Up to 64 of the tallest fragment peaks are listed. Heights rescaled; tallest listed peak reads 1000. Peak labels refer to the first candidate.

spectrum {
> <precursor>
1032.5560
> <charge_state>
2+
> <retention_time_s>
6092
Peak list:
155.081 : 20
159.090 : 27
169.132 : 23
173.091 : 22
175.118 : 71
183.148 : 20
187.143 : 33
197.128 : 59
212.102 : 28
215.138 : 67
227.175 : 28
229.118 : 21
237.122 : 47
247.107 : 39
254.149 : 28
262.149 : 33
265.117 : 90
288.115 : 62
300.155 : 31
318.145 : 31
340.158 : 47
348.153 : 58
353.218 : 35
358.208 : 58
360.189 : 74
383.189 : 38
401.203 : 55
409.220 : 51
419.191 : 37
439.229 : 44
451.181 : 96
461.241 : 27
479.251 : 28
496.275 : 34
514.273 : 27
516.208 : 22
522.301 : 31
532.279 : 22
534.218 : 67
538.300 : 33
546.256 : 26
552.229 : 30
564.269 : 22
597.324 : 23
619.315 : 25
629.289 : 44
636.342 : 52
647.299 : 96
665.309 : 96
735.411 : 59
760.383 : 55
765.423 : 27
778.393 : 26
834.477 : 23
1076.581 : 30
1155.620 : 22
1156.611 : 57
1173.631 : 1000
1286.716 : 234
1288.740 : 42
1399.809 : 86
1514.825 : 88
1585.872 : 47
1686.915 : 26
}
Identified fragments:
- 175.118: y1
- 262.149: y2
- 409.220: y3
- 522.301: y4
- 636.342: y5
- 735.411: y6
- 834.477: y7
- 1076.581: y9
- 1173.631: y10
- 1286.716: y11
- 1399.809: y12
- 1514.825: y13
- 1585.872: y14
- 1686.915: y15
- 215.138: b2
- 479.251: b4
- 665.309: b6
- 778.393: b7
- 619.315: y5-NH3
- 1155.620: y10-H2O
- 1156.611: y10-NH3
- 197.128: b2-H2O
- 360.189: b3-H2O
- 461.241: b4-H2O
- 532.279: b5-H2O
- 647.299: b6-H2O
- 760.383: b7-H2O
- 187.143: a2
- 155.081: int(TA-H2O)
- 173.091: int(TA)
- 212.102: int(PN)
- 227.175: int(II)
- 229.118: int(DI)
- 237.122: int(TY-CO)
- 247.107: int(TY-H2O)
- 265.117: int(TY)
- 300.155: int(ADI)
- 340.158: int(PNQ)
- 401.203: int(TADI)
- 439.229: int(PNQV)
- 451.181: int(YTAD)
- 538.300: int(PNQVV)
Call: LTYTADIIPNQVVNLFSR
How sure: 0.99
Elemental formula: C94H150N24O28
Monoisotopic mass: 2063.1051 Da
Precursor mass error: -3.7 ppm
Species: Nitrospira moscoviensis
Measured neutral mass: 2063.097 Da
Stretches of unproven order: L1-T2, N10-Q11

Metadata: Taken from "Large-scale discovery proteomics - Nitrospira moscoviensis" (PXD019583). The biological material was derived from Nitrospira moscoviensis. Recorded for this sample: run type: fraction series; strain: M-1; genome: NZ_CP011801.1; material: cells; medium: NOB mineral salts medium with nitrite; setting: membrane bioreactor, steady state; extract: soluble protein fraction, high pH reversed-phase fractionated; fraction: high pH fraction 8. Proteins were subjected to digestion with trypsin. Spectrometer: Q Exactive.